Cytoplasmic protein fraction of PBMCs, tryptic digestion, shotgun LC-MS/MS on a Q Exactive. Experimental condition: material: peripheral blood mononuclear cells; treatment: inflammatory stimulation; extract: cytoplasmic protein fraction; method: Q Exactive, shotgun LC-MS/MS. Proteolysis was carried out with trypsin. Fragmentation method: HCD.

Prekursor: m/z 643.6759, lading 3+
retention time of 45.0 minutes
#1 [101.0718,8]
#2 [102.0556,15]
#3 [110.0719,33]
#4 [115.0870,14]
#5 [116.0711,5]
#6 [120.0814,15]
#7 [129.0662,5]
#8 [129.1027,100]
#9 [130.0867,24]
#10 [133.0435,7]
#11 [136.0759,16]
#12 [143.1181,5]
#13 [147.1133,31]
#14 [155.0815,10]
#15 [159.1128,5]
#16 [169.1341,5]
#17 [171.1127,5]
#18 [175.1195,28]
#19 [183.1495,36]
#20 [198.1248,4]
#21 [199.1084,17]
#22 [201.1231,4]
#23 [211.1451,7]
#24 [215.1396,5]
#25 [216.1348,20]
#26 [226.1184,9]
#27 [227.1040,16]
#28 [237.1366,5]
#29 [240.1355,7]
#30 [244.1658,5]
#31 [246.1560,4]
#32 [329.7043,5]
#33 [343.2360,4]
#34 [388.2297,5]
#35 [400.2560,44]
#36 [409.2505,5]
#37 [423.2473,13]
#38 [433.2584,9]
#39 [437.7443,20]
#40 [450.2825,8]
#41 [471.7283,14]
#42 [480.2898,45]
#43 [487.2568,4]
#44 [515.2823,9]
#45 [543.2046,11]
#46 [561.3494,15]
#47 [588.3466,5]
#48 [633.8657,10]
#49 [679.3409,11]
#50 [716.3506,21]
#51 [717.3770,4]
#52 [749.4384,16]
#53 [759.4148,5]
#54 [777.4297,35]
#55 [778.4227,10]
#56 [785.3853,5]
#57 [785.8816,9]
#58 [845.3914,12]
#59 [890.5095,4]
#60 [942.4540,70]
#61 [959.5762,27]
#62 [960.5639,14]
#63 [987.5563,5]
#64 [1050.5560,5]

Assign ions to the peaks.
102.0556 is imm. E; 129.1027 is y1-H2O; 130.0867 is y1-NH3; 136.0759 is imm. Y; 147.1133 is y1; 343.2360 is y3; 400.2560 is y4; 433.2584 is b3; 437.7443 is b7^2; 471.7283 is y9^2; 515.2823 is y5; 543.2046 is internal PESND; 561.3494 is b4; 716.3506 is y7; 759.4148 is b6-H2O; 777.4297 is b6; 785.3853 is b14-NH3^2; 785.8816 is b14-NH3^2+i; 845.3914 is y8; 942.4540 is y9; 987.5563 is b8

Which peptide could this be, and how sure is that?
RYLKSEPIPESNDGPVK
Assignment confidence: near certain, 99%
Alternative assignments: -